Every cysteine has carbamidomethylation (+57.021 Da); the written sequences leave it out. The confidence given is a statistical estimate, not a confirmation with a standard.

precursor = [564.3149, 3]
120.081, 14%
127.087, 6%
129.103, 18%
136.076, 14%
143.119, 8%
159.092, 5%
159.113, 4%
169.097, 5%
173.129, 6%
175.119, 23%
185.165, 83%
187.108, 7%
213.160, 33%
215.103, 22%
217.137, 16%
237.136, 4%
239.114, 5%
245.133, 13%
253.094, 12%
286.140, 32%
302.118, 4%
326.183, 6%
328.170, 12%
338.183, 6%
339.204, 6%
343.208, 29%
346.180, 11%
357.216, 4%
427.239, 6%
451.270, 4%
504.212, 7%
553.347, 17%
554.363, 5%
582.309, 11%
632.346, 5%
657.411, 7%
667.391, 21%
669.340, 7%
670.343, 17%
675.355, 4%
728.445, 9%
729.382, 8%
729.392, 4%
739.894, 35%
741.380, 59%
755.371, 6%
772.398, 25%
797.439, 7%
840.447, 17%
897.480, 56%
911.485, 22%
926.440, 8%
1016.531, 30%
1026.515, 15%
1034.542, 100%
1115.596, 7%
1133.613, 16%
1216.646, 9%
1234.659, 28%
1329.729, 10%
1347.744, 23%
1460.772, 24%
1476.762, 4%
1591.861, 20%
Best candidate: VIMLTVHTENPLPAR
Probability correct: 99%
Other contenders: -
Mods: none
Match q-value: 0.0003
Precursor neutral mass: 1689.923 Da
Stretches of unproven order: T8-E9, P11-L12, P13-A14
Fragment matches: 1034.542 -> y9, 185.165 -> a2, 897.480 -> y8, 739.894 -> y13(2+), 213.160 -> b2, 1016.531 -> y9-H2O, 343.208 -> y3, 1234.659 -> y11, 1460.772 -> y13-H2O, 175.119 -> y1, 1347.744 -> y12, 667.391 -> y6, 1591.861 -> y14, 553.347 -> y5, 217.137 -> int(IM-CO), 1133.613 -> y10, 245.133 -> int(IM), 328.170 -> int(MLT-H2O), 346.180 -> int(MLT), 1329.729 -> y12-H2O, 1216.646 -> y11-H2O, 1115.596 -> y10-H2O, 338.183 -> int(TVH), 326.183 -> y3-NH3, 239.114 -> int(HT), 169.097 -> int(PA), 237.136 -> int(VH), 451.270 -> int(LTVH)

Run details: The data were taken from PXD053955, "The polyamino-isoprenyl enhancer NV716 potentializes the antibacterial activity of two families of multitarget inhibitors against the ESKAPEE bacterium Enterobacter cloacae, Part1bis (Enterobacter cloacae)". Organism of origin: Enterobacter cloacae. The sample: strain: ATCC 23355; material: cell lysate; extract: streptavidin enrichment of click-labelled proteins. The proteins were cleaved with trypsin. Data were collected on Q Exactive Plus. Where isotope peaks gave a fragment's charge, it was converted to its singly charged m/z.